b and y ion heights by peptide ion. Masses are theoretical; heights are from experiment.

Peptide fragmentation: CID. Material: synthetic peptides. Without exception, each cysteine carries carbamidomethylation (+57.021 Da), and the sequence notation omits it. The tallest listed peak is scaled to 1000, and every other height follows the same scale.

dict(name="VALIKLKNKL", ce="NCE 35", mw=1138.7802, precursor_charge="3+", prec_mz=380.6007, MZ=[171.113, 372.261, 428.803, 485.345, 504.850, 520.863], ab=[60, 10, 70, 1000, 20, 510], annotation=["b2", "y6^2", "y7^2", "y8^2", "b9^2", "y9^2"])

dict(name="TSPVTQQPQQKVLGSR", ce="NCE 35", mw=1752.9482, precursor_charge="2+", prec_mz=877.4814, MZ=[319.172, 432.257, 531.325, 614.314, 634.857, 659.420, 685.381, 742.373, 783.442, 787.478, 826.958, 915.537, 1012.590, 1095.543, 1140.648, 1223.638, 1268.707, 1322.706, 1369.755, 1435.790, 1468.823], ab=[40, 70, 60, 20, 10, 60, 210, 40, 1000, 30, 60, 20, 690, 20, 190, 10, 70, 50, 80, 40, 10], annotation=["y3", "y4", "y5", "b6", "y11^2", "y6", "y12^2", "b7", "y14^2", "y7", "y15^2", "y8", "y9", "b10", "y10", "b11", "y11", "b12", "y12", "b13", "y13"])

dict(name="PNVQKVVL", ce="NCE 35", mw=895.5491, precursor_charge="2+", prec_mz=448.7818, MZ=[132.102, 212.103, 231.170, 311.171, 330.239, 333.700, 383.235, 400.255, 439.230, 458.334, 567.325, 586.392, 666.393, 685.461, 765.462, 799.504], ab=[67, 373, 333, 240, 13, 173, 1000, 27, 507, 80, 133, 240, 440, 373, 347, 107], annotation=["y1", "b2", "y2", "b3", "y3", "b6^2", "b7^2", "y7^2", "b4", "y4", "b5", "y5", "b6", "y6", "b7", "y7"])

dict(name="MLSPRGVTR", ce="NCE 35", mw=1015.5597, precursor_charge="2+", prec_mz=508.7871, MZ=[175.119, 216.632, 245.132, 276.167, 332.164, 343.209, 371.207, 375.235, 386.725, 421.731, 429.217, 432.257, 443.267, 585.318, 588.358, 642.339, 685.410, 741.408, 772.442, 842.455], ab=[591, 45, 409, 182, 318, 545, 91, 91, 500, 91, 91, 682, 318, 273, 45, 91, 136, 636, 182, 1000], annotation=["y1", "y4^2", "b2", "y2", "b3", "y6^2", "b7^2", "y3", "y7^2", "b8^2", "b4", "y4", "y8^2", "b5", "y5", "b6", "y6", "b7", "y7", "b8"])

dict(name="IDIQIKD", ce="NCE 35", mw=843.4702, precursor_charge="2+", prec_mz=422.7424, MZ=[134.045, 229.118, 262.140, 308.687, 342.202, 356.224, 366.200, 375.224, 470.261, 503.282, 583.345, 616.366, 711.440, 731.393], ab=[60, 330, 140, 100, 100, 170, 30, 210, 170, 320, 440, 1000, 130, 410], annotation=["y1", "b2", "y2", "y5^2", "b3", "b6^2", "y6^2", "y3", "b4", "y4", "b5", "y5", "b6", "y6"])

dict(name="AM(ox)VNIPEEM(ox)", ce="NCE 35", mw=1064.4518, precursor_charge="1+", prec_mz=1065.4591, MZ=[521.191, 545.275, 634.275, 748.318, 771.371, 847.387, 900.413], ab=[1000, 80, 50, 30, 20, 30, 150], annotation=["y4", "b5", "y5", "y6", "b7", "y7", "b8"])

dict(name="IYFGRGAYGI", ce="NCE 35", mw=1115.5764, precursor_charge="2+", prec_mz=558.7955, MZ=[189.123, 277.155, 352.187, 383.206, 420.722, 423.224, 424.223, 464.737, 481.245, 493.248, 502.253, 636.346, 637.346, 693.368, 694.367, 765.404, 840.436, 928.468, 985.489, 1003.500], ab=[50, 250, 100, 40, 200, 20, 80, 90, 220, 450, 160, 10, 40, 200, 80, 200, 1000, 270, 120, 60], annotation=["y2", "b2", "y3", "b7^2", "y8^2", "y4", "b3", "b8^2", "b4", "b9^2", "y9^2", "y6", "b5", "y7", "b6", "b7", "y8", "b8", "b9", "y9"])

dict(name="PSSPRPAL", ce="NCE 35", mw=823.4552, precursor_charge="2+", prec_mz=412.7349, MZ=[132.102, 185.092, 272.124, 277.176, 300.192, 311.669, 320.692, 347.188, 369.177, 456.293, 525.278, 553.346, 622.331, 640.378, 693.368, 727.410], ab=[30, 260, 80, 40, 80, 1000, 40, 160, 40, 40, 50, 510, 130, 740, 30, 390], annotation=["y1", "b2", "b3", "y5^2", "y3", "b6^2", "y6^2", "b7^2", "b4", "y4", "b5", "y5", "b6", "y6", "b7", "y7"])

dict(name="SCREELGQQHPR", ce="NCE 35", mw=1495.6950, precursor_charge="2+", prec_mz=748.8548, MZ=[248.070, 272.172, 404.171, 409.231, 533.214, 537.289, 613.273, 625.323, 661.799, 662.256, 665.348, 705.339, 722.369, 775.340, 832.362, 835.453, 960.420, 964.496, 1088.479, 1093.538, 1225.538, 1322.591], ab=[47, 344, 172, 203, 203, 188, 141, 250, 62, 766, 125, 141, 734, 172, 94, 1000, 156, 469, 375, 406, 797, 109], annotation=["b2", "y2", "b3", "y3", "b4", "y4", "b10^2", "y10^2", "b11^2", "b5", "y5", "y11^2", "y6", "b6", "b7", "y7", "b8", "y8", "b9", "y9", "b10", "b11"])

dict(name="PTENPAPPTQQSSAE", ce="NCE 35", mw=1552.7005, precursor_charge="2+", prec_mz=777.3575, MZ=[442.193, 521.220, 610.283, 649.279, 707.336, 750.326, 847.379, 905.436, 944.432, 1033.495, 1112.522, 1161.553, 1226.565, 1248.585], ab=[40, 20, 730, 20, 50, 70, 40, 30, 1000, 30, 50, 10, 30, 10], annotation=["b4", "y5", "b6", "y6", "b7", "y7", "y8", "b9", "y9", "b10", "y11", "b11", "y12", "b12"])